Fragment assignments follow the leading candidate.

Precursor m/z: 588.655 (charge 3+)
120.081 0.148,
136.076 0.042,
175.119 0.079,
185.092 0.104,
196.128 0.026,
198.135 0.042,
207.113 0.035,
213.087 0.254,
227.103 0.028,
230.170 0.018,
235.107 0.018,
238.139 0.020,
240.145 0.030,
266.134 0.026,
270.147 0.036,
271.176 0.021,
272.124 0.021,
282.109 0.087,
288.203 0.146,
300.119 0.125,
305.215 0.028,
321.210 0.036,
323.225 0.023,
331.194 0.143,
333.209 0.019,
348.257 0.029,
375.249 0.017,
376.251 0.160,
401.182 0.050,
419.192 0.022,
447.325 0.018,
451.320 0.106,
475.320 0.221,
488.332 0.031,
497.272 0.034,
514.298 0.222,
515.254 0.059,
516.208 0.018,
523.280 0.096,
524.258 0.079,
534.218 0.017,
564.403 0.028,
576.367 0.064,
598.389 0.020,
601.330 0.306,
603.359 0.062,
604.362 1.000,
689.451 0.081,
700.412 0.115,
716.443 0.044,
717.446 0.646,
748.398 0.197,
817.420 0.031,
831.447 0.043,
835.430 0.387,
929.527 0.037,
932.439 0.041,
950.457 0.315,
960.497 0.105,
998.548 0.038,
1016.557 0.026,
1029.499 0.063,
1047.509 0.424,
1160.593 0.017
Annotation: 604.362 [b3+]; 717.446 [b4+]; 1047.509 [y9+]; 835.430 [y7+]; 950.457 [y8+]; 601.330 [y5+]; 213.087 [int PD]; 514.298 [y4+]; 475.320 [b2+]; 748.398 [y6+]; 376.251 [b1+]; 120.081 [immonium F]; 288.203 [y2+]; 300.119 [int PDS]; 185.092 [int SP]; 282.109 [int PDS-H2O]; 689.451 [a4+]; 524.258 [y9++]; 175.119 [y1+]; 576.367 [a3+]; 1029.499 [y9-H2O+]; 515.254 [y9-H2O++]; 932.439 [y8-H2O+]; 998.548 [b7-H2O+]; 929.527 [b6+]; 207.113 [int SF-CO]; 497.272 [y4-NH3+]; 817.420 [y7-H2O+]; 348.257 [a1+]; 227.103 [int PE]; 305.215 [whole tag]; 1016.557 [b7+]; 419.192 [int SFSP]; 271.176 [y2-NH3+]; 447.325 [a2+]; 235.107 [int SF]; 534.218 [int PDSFS]; 1160.593 [y10+]
Putative peptide: [+304.2071]-AVELPDSFSPELR (99%)
PTMs: a TMTpro tag on the N-terminus; Molecular formula: C73[13C]7H127N17[15N]2O25; Backbone bonds with an ion: 11 of 12; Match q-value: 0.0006; Source protein: Beta-adrenergic receptor kinase 1 (Grk2, Q99MK8); Taxon: Mus musculus; Observed mass: 1762.943 Da; Residues whose order the peaks leave open: P10-E11

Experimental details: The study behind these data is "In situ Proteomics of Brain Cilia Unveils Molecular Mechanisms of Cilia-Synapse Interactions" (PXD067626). The analysed material came from Mus musculus. Recorded for this sample: extract: streptavidin-enriched biotinylated proteins; fraction: fraction 4. Protein digestion was performed with trypsin. Precursor fragmentation: HCD.